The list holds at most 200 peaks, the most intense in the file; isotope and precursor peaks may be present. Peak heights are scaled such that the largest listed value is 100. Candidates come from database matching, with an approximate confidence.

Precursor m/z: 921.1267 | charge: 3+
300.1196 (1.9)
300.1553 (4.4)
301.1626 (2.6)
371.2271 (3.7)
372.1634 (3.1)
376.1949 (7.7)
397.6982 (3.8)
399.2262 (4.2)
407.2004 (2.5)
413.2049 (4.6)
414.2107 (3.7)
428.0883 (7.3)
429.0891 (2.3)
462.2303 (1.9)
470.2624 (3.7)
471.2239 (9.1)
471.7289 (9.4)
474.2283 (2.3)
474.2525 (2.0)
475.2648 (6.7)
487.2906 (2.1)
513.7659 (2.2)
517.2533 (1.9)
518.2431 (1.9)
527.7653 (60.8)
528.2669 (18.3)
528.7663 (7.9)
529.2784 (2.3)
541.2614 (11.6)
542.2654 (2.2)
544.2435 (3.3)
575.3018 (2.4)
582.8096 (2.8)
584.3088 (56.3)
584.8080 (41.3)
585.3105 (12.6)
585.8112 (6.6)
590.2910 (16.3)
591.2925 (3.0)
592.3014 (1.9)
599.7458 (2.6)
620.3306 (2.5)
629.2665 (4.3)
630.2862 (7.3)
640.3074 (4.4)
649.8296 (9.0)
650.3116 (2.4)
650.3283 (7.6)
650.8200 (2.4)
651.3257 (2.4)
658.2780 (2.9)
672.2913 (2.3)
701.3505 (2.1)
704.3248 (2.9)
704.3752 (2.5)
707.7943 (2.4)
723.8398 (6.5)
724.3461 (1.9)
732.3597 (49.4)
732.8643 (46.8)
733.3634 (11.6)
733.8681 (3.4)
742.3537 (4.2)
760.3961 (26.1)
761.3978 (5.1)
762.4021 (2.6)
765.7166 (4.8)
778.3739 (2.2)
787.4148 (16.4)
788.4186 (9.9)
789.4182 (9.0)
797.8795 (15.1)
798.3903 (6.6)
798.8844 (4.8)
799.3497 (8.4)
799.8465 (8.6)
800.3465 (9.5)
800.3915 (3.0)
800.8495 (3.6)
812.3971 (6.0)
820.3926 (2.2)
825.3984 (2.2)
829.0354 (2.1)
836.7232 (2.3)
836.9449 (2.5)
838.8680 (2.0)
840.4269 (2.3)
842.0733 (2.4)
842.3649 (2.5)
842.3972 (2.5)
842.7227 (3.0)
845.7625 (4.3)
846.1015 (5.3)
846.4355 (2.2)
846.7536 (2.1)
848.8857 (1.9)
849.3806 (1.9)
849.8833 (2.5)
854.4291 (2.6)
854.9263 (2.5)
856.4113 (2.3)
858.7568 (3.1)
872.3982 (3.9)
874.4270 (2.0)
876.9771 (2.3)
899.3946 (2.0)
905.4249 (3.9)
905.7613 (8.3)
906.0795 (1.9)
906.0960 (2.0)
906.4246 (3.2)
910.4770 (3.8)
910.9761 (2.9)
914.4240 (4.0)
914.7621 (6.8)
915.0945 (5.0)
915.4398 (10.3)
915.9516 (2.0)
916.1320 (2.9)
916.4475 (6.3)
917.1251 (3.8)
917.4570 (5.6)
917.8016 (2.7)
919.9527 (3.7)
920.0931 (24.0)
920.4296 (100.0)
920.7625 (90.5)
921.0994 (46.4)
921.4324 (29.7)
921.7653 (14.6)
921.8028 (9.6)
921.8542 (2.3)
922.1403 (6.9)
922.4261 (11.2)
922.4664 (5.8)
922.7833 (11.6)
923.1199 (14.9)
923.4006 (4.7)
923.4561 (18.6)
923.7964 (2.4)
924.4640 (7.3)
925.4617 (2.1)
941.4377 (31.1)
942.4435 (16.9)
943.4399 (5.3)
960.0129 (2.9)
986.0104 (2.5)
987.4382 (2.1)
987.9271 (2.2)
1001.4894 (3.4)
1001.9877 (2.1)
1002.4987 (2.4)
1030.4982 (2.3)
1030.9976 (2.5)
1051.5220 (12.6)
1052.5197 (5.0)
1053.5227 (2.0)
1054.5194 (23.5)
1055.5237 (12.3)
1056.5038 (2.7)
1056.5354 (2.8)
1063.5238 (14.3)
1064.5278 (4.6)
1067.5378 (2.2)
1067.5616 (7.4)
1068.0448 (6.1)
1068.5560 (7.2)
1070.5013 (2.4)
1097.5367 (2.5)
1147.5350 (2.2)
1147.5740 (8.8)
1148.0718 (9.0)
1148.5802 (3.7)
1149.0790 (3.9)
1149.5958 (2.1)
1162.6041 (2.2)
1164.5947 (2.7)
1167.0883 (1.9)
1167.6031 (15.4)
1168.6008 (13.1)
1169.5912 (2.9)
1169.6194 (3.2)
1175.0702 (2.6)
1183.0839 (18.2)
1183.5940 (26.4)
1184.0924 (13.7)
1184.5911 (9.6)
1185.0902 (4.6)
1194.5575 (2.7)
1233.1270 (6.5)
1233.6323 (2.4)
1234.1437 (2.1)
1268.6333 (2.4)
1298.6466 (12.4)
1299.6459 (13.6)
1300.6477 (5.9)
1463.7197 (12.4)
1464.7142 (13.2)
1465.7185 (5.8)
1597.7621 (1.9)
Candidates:
* HYLPETAEILMPSDIQYGIDVSNR, 99%
Molecular formula: C122H189N31O40S; Precursor error: +5.6 ppm; Bond coverage: 13 of 23; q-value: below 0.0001; Precursor neutral mass: 2760.358 Da; Order not fixed by the main ion series: H1-E5, T6-A7, P12-D14, G18-I19, S22-R24
Fragment ions: 376.1949 [y3]; 475.2648 [y4]; 590.2910 [y5]; 760.3961 [y7]; 462.2303 [y8++]; 1051.5220 [y9]; 1164.5947 [y10]; 582.8096 [y10++]; 1463.7197 [y13]; 732.3597 [y13++]; 797.8795 [y14++]; 854.4291 [y15++]; 640.3074 [b5]; 812.3971 [b7]; 941.4377 [b8]; 471.2239 [b8++]; 1054.5194 [b9]; 527.7653 [b9++]; 1167.6031 [b10]; 584.3088 [b10++]; 1298.6466 [b11]; 649.8296 [b11++]; 1597.7621 [b14]; 1001.4894 [b17++]; 517.2533 [y9-H2O++]; 1147.5740 [y10-NH3]; 723.8398 [y13-NH3++]; 397.6982 [b7-H2O++]; 575.3018 [b10-H2O++]; 1464.7142 [b13-H2O]; 915.4398 [prec-NH3+++]; 300.1196 [PSD internal]; 413.2049 [PSDI internal]; 541.2614 [PSDIQ internal]; 704.3248 [PSDIQY internal]; 471.7289 [b8++ iso1]; 528.2669 [b9++ iso1]; 528.7663 [b9++ iso2]; 542.2654 [PSDIQ internal iso1]; 584.8080 [b10++ iso1]; 585.3105 [b10++ iso2]; 585.8112 [b10++ iso3]; 591.2925 [y5 iso1]; 592.3014 [y5 iso2]; 650.3283 [b11++ iso1]; 724.3461 [y13-NH3++ iso1]; 732.8643 [y13++ iso1]; 733.3634 [y13++ iso2]; 733.8681 [y13++ iso3]; 761.3978 [y7 iso1]; 762.4021 [y7 iso2]; 854.9263 [y15++ iso1]; 942.4435 [b8 iso1]; 943.4399 [b8 iso2]; 1001.9877 [b17++ iso1]; 1052.5197 [y9 iso1]; 1053.5227 [y9 iso2]; 1055.5237 [b9 iso1]; 1056.5354 [b9 iso2]; 1148.5802 [y10-NH3 iso1]; 1168.6008 [b10 iso1]; 1299.6459 [b11 iso1]; 1300.6477 [b11 iso2]; 1465.7185 [b13-H2O iso1]

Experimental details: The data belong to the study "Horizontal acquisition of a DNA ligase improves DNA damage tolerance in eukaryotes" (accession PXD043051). Source organism: Adineta vaga. Recorded for this sample: material: whole animal soluble protein extract. Digestion was done with trypsin. The instrument was timsTOF Pro.